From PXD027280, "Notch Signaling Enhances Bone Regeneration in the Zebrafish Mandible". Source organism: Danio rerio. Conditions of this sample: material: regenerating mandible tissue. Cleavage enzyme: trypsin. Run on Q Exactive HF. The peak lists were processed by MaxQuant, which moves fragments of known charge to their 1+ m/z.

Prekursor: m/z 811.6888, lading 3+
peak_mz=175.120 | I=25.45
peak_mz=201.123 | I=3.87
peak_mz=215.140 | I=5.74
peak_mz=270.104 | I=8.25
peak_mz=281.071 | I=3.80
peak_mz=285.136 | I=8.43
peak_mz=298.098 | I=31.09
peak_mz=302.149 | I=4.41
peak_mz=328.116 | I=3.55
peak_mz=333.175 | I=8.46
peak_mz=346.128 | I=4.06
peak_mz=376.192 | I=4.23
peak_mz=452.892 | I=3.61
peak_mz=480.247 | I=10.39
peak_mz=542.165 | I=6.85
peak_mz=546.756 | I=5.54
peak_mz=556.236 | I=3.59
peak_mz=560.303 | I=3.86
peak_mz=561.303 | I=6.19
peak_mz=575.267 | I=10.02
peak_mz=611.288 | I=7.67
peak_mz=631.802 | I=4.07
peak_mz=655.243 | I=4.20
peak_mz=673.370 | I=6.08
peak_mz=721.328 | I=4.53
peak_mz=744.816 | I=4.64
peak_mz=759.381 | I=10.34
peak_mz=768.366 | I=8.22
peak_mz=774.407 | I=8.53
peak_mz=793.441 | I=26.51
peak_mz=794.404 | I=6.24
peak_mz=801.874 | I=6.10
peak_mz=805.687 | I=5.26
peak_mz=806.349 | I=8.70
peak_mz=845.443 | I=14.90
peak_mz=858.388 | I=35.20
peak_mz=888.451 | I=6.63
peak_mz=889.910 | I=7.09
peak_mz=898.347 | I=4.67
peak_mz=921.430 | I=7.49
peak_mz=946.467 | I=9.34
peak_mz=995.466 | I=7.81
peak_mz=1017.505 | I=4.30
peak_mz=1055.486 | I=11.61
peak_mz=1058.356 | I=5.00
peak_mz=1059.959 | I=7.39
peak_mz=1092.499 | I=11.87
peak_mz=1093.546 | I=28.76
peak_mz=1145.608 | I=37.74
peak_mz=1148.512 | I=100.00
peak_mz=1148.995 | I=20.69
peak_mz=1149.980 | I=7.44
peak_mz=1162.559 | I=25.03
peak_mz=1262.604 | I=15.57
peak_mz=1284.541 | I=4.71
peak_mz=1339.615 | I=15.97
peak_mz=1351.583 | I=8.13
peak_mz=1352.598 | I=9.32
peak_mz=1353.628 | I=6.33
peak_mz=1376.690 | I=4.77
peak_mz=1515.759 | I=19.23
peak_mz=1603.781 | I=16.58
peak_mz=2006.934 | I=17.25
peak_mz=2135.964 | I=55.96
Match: HC(cam)EDINEC(cam)LLGPHHC(cam)VTGER
ID confidence: very strong
Mods: carbamidomethylation on C2, carbamidomethylation on C8 and carbamidomethylation on C15 | Molecular formula: C98H153N33O34S3 | Calculated monoisotopic mass: 2432.0420 Da | Precursor error: +1.1 ppm | Explained intensity: 51% | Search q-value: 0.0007 | From protein: Fibulin-1 (fbln1, O42182) | Taxon: Danio rerio | Order taken from the database: N6-E7, V16-E19
What each peak is:
| m/z | ion |
|---|---|
| 175.120 | y1 |
| 561.303 | y5 |
| 721.328 | y6 |
| 858.388 | y7 |
| 995.466 | y8 |
| 1092.499 | y9 |
| 546.756 | y9^2+ |
| 575.267 | y10^2+ |
| 1262.604 | y11 |
| 631.802 | y11^2+ |
| 768.366 | y13^2+ |
| 889.910 | y15^2+ |
| 946.467 | y16^2+ |
| 2006.934 | y17 |
| 2135.964 | y18 |
| 1148.512 | y19^2+ |
| 298.098 | b2 |
| 542.165 | b4 |
| 655.243 | b5 |
| 898.347 | b7 |
| 1058.356 | b8 |
| 1284.541 | b10 |
| 1059.959 | y18-NH3^2+ |
| 270.104 | a2 |
| 805.687 | parent-H2O^3+ |
| 201.123 | VT internal |